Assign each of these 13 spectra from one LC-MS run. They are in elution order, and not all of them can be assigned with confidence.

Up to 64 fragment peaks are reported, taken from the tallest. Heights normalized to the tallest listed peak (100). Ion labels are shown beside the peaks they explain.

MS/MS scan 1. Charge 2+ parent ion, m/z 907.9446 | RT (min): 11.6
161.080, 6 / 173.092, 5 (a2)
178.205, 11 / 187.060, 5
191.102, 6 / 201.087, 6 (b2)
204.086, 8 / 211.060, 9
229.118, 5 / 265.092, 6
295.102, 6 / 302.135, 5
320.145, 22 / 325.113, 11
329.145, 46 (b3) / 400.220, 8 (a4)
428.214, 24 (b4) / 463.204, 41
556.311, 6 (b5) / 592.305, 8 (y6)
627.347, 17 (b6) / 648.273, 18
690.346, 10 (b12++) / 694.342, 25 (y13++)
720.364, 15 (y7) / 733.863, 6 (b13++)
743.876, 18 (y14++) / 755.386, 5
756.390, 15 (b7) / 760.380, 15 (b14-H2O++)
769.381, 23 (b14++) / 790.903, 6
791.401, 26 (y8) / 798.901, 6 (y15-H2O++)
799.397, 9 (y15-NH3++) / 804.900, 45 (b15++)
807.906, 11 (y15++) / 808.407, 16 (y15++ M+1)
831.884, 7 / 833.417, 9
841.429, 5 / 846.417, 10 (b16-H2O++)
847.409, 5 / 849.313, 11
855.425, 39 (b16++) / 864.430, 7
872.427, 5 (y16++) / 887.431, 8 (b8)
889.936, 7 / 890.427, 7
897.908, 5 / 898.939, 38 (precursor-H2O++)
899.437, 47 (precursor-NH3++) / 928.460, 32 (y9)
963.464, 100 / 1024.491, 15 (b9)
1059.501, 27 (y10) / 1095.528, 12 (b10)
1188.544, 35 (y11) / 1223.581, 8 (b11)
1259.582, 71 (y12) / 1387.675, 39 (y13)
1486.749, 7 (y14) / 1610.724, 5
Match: AEQVKAEMHAQRSAATS (prob. 99%)
Matched intensity: 69% | Bond coverage: 16 of 16 | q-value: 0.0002 | From protein: Anaerobic nitrite reductase GLB0 (GLB0, Q9M630) | Residues: 164-180

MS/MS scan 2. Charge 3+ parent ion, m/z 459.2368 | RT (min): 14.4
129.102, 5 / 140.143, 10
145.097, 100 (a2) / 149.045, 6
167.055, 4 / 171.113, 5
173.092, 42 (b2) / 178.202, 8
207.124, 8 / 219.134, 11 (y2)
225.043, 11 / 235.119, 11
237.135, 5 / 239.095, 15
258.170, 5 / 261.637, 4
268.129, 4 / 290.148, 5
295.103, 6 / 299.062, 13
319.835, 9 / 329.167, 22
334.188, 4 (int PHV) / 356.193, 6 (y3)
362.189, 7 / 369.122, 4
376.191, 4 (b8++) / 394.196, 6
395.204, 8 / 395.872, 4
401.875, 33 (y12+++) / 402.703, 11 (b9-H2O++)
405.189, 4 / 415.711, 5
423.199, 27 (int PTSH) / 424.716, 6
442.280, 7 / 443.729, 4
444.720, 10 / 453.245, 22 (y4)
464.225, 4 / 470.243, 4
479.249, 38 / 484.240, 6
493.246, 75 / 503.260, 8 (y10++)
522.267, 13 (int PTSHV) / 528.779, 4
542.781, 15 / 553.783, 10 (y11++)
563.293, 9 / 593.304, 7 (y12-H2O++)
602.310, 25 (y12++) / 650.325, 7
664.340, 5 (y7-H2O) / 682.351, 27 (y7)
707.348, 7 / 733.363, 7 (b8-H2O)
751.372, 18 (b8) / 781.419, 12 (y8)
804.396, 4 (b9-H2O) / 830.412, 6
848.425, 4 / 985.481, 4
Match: TAPTSHVGATPHVT (prob. 99%)
Matched intensity: 49% | Bond coverage: 9 of 13 | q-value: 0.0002 | From protein: Dehydrin (LOC112273317, A9T1S1) | Residues: 112-125

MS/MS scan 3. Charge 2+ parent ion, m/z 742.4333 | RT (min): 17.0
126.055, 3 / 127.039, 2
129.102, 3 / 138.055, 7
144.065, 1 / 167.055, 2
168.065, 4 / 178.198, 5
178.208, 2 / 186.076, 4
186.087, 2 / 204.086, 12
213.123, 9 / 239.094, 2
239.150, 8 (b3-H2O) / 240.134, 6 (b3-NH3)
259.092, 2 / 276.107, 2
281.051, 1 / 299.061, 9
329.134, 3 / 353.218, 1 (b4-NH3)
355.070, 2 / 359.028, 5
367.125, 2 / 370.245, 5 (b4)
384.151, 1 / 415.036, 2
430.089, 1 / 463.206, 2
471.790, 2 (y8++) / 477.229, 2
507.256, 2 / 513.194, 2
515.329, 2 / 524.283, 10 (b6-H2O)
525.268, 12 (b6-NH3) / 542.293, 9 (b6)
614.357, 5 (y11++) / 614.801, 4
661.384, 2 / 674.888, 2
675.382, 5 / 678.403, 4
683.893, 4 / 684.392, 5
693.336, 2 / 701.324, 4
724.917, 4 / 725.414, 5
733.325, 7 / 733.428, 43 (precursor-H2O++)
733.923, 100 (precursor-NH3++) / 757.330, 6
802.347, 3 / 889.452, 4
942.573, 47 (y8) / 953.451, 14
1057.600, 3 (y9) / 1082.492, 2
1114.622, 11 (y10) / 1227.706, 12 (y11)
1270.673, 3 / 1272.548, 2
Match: KGAIGDRISIIVQN (prob. 80%) or KGAIGDIRSIIVQN (prob. 5%)
Two adjacent residues could be the other way round.

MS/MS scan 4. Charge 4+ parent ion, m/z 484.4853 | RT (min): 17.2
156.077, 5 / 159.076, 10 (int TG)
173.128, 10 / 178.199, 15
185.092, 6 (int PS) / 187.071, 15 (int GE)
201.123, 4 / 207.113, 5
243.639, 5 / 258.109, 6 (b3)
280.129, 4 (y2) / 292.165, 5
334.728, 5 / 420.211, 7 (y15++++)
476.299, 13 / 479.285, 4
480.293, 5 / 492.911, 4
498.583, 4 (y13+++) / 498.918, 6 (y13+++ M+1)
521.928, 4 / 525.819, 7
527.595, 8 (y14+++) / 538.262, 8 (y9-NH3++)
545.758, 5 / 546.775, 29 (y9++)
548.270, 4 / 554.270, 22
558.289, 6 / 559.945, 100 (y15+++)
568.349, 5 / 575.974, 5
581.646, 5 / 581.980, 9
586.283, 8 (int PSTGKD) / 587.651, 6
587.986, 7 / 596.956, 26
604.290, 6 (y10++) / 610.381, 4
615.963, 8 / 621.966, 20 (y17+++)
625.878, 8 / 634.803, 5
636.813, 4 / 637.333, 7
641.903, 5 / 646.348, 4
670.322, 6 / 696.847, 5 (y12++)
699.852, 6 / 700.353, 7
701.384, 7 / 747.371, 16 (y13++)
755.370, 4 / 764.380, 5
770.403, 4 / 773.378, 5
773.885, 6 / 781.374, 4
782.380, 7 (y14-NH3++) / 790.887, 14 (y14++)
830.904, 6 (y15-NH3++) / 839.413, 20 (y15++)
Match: AGEPSTGKDERNLGDKFN (prob. 90%)
Matched intensity: 51% | Bond coverage: 8 of 17 | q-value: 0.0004 | From protein: Uncharacterized protein (LOC112290610, A0A2K1JN20) | Residues: 51-68

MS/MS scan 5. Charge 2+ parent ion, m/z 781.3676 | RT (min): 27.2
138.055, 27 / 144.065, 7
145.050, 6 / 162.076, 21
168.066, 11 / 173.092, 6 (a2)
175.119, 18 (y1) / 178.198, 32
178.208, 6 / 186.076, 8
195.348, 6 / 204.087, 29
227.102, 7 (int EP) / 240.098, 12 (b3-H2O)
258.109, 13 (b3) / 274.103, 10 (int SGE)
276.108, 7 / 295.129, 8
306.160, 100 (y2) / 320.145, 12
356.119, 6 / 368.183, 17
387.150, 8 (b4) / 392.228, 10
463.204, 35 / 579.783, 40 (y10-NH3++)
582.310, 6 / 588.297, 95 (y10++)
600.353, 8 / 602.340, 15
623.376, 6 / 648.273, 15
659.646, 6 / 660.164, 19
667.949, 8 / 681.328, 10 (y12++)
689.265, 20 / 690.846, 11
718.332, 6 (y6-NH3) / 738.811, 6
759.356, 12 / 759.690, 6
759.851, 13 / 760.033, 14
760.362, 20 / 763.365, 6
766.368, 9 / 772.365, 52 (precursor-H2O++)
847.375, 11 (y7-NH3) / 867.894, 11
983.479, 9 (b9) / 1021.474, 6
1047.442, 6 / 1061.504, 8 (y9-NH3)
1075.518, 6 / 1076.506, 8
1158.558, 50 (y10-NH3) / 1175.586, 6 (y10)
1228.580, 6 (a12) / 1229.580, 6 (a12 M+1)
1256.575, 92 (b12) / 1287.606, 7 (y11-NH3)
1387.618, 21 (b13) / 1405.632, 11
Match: [+42.0106]-ASGEPTLERSGEMR (prob. 90%)
Matched intensity: 54% | Bond coverage: 6 of 13 | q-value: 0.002 | From protein: Uncharacterized protein (A0A7I4DXN8) | Residues: 2-15

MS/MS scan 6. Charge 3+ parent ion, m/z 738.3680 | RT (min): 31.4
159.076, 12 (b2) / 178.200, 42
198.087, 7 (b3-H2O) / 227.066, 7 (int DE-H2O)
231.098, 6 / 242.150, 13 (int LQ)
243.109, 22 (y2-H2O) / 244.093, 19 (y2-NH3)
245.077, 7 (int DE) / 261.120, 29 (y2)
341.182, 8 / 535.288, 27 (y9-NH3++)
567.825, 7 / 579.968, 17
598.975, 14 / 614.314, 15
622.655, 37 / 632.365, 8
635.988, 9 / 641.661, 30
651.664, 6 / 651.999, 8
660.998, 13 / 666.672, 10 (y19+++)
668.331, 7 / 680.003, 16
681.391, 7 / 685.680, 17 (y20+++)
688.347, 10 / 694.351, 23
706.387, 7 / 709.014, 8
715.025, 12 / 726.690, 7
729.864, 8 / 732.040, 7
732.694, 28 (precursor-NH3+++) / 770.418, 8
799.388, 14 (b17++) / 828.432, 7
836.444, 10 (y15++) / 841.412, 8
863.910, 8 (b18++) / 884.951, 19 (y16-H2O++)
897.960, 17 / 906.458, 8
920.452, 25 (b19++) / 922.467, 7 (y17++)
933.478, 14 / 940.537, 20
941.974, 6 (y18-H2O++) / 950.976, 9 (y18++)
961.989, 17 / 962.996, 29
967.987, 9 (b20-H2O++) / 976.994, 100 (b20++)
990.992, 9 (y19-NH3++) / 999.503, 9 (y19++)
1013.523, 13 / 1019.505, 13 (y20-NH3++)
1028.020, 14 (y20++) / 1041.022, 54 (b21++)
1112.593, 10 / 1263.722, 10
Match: ASGPGGDGAERTARKADELLQN (prob. 90%)
Matched intensity: 50% | Bond coverage: 10 of 21 | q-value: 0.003 | From protein: Uncharacterized protein (LOC112281944, A9RJU4) | Residues: 86-107

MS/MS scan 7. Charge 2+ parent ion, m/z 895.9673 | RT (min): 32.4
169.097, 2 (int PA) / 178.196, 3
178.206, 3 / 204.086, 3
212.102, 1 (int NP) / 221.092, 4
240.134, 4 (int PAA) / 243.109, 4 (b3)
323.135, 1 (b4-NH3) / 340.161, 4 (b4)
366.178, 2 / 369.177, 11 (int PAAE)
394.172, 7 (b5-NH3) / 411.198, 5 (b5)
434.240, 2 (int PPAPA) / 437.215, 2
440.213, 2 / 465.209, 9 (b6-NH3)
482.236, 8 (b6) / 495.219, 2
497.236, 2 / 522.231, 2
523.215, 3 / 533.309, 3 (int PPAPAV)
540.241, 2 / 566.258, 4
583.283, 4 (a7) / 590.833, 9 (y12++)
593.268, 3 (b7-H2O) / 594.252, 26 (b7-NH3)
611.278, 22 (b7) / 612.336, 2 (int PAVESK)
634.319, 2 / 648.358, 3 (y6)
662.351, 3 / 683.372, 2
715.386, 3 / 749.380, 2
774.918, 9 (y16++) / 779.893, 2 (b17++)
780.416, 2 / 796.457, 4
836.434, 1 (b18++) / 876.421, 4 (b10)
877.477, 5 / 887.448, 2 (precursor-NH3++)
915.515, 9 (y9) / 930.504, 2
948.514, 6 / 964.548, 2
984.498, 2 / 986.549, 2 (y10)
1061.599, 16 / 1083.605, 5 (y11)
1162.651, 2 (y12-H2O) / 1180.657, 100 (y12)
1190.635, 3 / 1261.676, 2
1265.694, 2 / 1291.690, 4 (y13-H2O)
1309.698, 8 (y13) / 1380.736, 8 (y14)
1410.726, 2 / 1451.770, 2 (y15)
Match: AGNPAAEPPAPAVESKAIT (prob. 99%)
Matched intensity: 75% | Bond coverage: 11 of 18 | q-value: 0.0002 | From protein: Remorin C-terminal domain-containing protein (PHYPA_010557, A0A2K1KC75) | Residues: 123-141

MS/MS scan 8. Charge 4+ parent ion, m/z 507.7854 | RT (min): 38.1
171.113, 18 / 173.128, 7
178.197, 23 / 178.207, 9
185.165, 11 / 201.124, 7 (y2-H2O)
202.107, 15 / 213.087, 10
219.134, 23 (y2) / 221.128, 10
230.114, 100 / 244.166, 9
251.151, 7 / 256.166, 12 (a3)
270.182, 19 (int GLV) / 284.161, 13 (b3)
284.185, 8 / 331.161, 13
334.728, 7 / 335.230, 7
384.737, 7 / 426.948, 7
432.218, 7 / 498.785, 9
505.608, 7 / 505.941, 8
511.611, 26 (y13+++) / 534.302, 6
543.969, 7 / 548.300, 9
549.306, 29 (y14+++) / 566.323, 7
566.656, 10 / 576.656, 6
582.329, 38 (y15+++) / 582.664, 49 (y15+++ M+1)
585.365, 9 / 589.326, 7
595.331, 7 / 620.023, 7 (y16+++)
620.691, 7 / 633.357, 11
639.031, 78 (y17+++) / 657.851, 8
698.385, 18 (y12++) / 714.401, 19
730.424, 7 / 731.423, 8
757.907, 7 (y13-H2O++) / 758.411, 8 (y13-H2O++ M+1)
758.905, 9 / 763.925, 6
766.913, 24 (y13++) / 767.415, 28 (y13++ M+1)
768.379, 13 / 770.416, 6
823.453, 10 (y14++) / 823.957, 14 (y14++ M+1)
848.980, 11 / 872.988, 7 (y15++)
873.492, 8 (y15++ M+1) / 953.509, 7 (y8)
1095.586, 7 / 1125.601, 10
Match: [+42.0106]-AGLVIHSQKVNKNSYKSL (prob. 99%)
Matched intensity: 47% | Bond coverage: 8 of 17 | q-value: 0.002 | From protein: EF1Bgamma class glutathione S-transferase (EF1Bgamma1, A9SXF9) | Residues: 2-19

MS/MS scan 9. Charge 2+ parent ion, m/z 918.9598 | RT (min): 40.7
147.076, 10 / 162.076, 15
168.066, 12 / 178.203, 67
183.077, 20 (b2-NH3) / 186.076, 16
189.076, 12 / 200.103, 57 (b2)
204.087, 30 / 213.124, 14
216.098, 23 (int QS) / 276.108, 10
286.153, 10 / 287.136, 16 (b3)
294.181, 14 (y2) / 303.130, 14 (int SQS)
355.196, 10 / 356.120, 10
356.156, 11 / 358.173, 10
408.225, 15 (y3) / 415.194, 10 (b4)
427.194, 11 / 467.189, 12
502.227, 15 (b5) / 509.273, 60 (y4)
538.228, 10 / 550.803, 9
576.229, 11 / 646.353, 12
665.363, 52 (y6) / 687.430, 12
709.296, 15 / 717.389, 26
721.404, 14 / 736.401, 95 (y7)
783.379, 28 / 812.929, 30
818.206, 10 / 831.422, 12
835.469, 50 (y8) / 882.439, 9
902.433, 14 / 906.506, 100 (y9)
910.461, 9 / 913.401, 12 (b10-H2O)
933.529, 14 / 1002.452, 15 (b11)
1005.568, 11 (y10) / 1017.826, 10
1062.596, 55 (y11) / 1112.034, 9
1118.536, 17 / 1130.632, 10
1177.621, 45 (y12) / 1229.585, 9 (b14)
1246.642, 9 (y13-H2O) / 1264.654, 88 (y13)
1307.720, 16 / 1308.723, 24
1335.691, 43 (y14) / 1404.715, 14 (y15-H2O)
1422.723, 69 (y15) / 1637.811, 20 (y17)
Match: AQSQSASDGVAVAGVTNFK (prob. 99%)
Matched intensity: 62% | Bond coverage: 16 of 18 | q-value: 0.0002 | From protein: UspA domain-containing protein (LOC112286273, A0A7I4ELM7) | Residues: 71-89

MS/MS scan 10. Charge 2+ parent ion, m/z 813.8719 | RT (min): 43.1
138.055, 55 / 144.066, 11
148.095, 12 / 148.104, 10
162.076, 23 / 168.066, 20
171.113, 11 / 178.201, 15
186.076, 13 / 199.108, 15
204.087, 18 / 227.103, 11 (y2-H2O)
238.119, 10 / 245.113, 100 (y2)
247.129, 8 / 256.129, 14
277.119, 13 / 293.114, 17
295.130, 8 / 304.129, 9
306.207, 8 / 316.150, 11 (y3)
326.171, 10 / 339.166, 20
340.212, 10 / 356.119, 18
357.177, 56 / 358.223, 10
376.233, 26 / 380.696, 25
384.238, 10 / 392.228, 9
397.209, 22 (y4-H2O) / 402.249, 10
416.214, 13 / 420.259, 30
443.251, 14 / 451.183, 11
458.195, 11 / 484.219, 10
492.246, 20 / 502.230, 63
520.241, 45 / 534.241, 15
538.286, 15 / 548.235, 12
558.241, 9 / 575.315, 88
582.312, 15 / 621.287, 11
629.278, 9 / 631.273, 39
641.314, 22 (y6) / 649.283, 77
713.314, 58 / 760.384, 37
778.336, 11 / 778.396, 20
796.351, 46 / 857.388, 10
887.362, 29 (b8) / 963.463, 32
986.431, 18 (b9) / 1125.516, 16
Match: EEVEEAEAVPEVAPE (prob. 90%)
Matched intensity: 15% | Bond coverage: 4 of 14 | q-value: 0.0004

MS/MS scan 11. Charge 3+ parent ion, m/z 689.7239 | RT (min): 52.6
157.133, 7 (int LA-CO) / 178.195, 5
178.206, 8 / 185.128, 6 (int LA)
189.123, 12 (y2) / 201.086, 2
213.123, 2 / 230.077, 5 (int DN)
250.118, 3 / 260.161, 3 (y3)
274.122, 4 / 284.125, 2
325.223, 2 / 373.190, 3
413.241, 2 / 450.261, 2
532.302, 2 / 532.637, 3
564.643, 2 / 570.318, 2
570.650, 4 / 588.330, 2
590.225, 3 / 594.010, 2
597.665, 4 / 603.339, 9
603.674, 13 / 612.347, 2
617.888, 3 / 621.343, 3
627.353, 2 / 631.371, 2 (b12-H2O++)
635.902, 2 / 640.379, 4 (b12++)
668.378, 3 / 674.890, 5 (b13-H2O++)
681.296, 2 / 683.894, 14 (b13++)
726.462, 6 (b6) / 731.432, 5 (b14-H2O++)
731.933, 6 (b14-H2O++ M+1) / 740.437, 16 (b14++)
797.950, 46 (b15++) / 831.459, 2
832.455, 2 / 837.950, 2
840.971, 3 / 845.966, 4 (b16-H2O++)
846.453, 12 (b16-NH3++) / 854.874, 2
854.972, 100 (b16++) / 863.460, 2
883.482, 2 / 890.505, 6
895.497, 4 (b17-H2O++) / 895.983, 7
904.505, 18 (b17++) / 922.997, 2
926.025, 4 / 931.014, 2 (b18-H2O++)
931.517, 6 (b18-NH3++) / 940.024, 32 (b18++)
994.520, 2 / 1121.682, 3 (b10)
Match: LSRQKLPNLAGTSIDNVALG (prob. 90%)
Matched intensity: 70% | Bond coverage: 9 of 19 | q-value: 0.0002 | From protein: transketolase (LOC112282252, A0A2K1KHY8) | Residues: 604-623

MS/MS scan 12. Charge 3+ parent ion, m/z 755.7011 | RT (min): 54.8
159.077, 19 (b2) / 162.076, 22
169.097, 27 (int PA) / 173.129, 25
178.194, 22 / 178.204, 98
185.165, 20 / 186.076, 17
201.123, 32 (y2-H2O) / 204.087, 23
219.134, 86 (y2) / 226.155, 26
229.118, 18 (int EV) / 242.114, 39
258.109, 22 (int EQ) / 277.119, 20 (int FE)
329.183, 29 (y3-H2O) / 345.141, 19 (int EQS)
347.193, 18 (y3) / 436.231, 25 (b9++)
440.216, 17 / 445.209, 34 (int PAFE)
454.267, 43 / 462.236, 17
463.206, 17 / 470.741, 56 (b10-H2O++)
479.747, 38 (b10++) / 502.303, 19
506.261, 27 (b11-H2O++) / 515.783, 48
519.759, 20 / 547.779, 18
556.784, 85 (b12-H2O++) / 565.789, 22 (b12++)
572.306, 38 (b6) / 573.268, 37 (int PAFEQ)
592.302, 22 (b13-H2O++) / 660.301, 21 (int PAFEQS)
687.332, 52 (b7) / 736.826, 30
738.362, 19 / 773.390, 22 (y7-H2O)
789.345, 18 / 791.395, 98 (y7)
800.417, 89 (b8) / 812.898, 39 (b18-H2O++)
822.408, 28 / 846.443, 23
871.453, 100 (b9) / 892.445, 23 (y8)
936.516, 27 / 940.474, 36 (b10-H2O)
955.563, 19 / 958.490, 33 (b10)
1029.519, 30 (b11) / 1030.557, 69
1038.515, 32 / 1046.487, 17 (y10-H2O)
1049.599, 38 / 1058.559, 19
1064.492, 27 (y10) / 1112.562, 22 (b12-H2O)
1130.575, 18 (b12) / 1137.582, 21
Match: ASGKEVDIASATAGDTPAFEQSL (prob. 99%)
Matched intensity: 61% | Bond coverage: 13 of 22 | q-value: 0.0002 | From protein: Uncharacterized protein (LOC112284879, A9SG80) | Residues: 536-558

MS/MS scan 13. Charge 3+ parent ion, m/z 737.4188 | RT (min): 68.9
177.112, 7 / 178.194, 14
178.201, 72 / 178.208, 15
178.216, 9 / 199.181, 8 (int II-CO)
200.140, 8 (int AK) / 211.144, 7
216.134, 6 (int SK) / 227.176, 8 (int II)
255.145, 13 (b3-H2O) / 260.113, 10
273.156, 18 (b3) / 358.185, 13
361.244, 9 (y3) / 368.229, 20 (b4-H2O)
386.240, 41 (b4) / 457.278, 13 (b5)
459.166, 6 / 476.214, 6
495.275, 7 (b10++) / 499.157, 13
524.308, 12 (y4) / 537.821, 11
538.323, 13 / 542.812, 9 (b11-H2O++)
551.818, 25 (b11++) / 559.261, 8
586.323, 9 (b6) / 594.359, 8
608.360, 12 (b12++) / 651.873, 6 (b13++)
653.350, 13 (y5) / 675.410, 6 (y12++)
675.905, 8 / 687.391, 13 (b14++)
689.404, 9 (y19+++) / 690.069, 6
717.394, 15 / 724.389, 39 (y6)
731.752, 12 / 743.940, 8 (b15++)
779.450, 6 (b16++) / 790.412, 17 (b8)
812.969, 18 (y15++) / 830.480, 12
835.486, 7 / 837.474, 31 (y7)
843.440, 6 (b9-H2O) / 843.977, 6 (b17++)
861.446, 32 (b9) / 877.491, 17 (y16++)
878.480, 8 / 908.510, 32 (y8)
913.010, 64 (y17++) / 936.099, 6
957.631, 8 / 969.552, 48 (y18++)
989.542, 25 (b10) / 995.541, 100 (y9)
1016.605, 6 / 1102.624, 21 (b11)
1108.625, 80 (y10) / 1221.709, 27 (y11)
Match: GSKIAEGFAKIISAIAEYTIK (prob. 99%)
Matched intensity: 74% | Bond coverage: 16 of 20 | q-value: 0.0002 | From protein: Uncharacterized protein (LOC112291799, A0A2K1JIX3) | Residues: 61-81

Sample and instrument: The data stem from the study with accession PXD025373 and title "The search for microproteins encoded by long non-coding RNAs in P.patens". Organism: Physcomitrium patens. Endogenous peptide extraction as described previously; LC-MS/MS on a Q Exactive HF. Experimental condition: material: gametophore; extract: endogenous peptides. Note that the peptides were measured with no protease digestion. Acquired on Q Exactive HF with HCD.